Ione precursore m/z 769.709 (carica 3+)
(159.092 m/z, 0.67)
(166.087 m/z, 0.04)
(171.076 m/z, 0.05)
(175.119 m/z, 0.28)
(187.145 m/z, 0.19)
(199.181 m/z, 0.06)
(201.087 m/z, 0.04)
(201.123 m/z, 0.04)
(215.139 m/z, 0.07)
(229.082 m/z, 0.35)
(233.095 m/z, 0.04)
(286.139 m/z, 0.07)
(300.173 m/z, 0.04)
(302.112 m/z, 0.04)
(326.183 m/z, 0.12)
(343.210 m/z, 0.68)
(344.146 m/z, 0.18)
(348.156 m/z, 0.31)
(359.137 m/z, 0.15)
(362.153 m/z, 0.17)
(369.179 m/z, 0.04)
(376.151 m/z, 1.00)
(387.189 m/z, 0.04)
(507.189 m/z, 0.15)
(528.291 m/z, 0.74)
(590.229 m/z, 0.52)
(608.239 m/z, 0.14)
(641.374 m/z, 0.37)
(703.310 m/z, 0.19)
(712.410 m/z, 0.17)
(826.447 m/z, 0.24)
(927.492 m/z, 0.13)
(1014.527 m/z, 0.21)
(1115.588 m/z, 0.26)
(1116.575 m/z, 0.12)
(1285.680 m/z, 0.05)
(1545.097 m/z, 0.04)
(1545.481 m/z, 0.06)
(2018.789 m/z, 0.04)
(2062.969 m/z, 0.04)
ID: [Formyl]-AEFMTLWDGLTSTNALGQPAR (prob. 90%)
Mods: formylation on the N-terminus | Chemical formula: C101H155N27O33S | Backbone bonds with an ion: 14 of 20 | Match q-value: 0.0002 | Precursor neutral mass: 2306.105 Da | Order not shown by the fragments: A1-E2, L6-D8, G9-L10, G17-Q18, P19-A20
Fragment assignments: 175.119 (y1), 343.210 (y3), 528.291 (y5), 641.374 (y6), 712.410 (y7), 826.447 (y8), 927.492 (y9), 1014.527 (y10), 1115.588 (y11), 1285.680 (y13), 229.082 (b2), 376.151 (b3), 507.189 (b4), 608.239 (b5), 326.183 (y3-NH3), 590.229 (b5-H2O), 703.310 (b6-H2O), 201.087 (a2), 348.156 (a3), 187.145 (int(TL-CO)), 215.139 (int(TL)), 233.095 (int(MT)), 286.139 (int(DGL)), 300.173 (int(LW)), 302.112 (int(WD)), 359.137 (int(WDG)), 387.189 (int(DGLT)), 159.092 (imm(W))

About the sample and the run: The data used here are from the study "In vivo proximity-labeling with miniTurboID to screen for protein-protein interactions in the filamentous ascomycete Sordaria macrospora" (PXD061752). organism=Sordaria macrospora. Digest: trypsin. Instrument | Q Exactive HF. The peak lists were processed by MaxQuant, which moves fragments of known charge to their 1+ m/z.